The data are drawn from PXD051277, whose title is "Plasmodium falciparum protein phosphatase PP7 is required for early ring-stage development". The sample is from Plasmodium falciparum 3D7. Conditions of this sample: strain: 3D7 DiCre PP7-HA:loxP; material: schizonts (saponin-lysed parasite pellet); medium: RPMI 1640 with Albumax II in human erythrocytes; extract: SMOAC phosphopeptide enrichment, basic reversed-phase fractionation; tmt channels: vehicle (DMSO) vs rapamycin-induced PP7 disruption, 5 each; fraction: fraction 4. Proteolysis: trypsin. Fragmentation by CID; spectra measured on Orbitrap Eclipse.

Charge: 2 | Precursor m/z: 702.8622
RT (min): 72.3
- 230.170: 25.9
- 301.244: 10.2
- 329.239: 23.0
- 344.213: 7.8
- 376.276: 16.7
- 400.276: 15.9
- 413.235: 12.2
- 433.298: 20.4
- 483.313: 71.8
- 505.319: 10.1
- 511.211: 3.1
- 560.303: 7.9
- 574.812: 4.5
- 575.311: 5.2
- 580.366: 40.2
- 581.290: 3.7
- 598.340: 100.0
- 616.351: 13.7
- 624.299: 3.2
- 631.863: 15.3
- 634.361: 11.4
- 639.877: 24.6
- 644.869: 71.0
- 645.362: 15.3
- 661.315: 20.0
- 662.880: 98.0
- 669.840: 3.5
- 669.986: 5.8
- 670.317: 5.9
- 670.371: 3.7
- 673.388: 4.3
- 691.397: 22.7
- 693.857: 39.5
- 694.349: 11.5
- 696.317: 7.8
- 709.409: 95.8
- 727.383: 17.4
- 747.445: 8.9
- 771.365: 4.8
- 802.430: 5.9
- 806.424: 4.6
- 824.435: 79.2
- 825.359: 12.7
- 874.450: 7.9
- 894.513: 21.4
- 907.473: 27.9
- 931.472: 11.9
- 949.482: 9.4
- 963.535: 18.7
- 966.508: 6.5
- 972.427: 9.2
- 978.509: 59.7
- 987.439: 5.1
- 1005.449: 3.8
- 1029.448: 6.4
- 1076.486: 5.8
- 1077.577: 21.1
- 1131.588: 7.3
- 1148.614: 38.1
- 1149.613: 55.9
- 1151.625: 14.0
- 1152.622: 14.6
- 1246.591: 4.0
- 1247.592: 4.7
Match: (+229.16)-VAT(+79.97)DEFGK(+229.16)
ID confidence: high
Formula: C54[13C]8H100N11[15N]2O21P
Monoisotopic mass: 1403.7103 Da
Precursor mass error: -0.4 ppm
Intensity explained: 57%
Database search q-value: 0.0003
Protein's organism: Plasmodium falciparum
Peak labels:
m/z 230.17: cleaved tag
m/z 301.24: a1
m/z 329.24: b1
m/z 376.28: y1
m/z 400.28: b2
m/z 433.30: y2
m/z 483.31: b3-H3PO4
m/z 580.37: y3
m/z 581.29: b3
m/z 598.34: b4-H3PO4
m/z 691.40: y4-H2O
m/z 693.86: precursor-H2O^2
m/z 694.35: precursor-NH3^2
m/z 696.32: b4
m/z 709.41: y4
m/z 727.38: b5-H3PO4
m/z 806.42: y5-H2O
m/z 824.44: y5
m/z 825.36: b5
m/z 874.45: b6-H3PO4
m/z 907.47: y6-H3PO4
m/z 931.47: b7-H3PO4
m/z 972.43: b6
m/z 978.51: y7-H3PO4
m/z 987.44: y6-H2O
m/z 1005.45: y6
m/z 1029.45: b7
m/z 1076.49: y7